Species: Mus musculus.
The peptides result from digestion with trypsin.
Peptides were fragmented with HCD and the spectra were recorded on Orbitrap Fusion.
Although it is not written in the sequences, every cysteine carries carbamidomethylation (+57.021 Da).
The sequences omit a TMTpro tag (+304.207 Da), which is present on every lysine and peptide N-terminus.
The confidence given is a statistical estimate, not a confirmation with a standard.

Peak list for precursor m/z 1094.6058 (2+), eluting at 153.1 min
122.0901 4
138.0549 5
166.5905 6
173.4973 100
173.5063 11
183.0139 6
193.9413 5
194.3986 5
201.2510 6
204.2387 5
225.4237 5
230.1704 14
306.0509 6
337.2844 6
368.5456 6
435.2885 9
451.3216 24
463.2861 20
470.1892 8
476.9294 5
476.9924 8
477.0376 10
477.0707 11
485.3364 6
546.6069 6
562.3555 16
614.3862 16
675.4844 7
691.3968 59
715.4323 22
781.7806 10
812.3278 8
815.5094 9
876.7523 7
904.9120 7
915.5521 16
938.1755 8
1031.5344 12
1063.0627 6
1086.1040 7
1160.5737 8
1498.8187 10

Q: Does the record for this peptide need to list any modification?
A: Nope.

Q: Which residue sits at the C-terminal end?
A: It is lysine (K).

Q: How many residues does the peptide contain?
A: The peptide has 14 residues.

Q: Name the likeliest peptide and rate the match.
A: GTVEPQDEITVTYK, firm

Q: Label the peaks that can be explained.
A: 435.2885 (a2), 451.3216 (y1), 463.2861 (b2), 470.1892 (int. EPQD), 562.3555 (b3), 614.3862 (y2), 691.3968 (b4), 715.4323 (y3), 915.5521 (y5), 1031.5344 (b7), 1086.1040 (prec-NH3(2+)), 1160.5737 (b8)

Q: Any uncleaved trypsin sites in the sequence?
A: The peptide contains none.

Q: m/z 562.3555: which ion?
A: At m/z 562.3555: b3, corresponding to the first 3 residues (GTV), charge 1+.

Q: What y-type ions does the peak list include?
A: y1, y2, y3 and y5.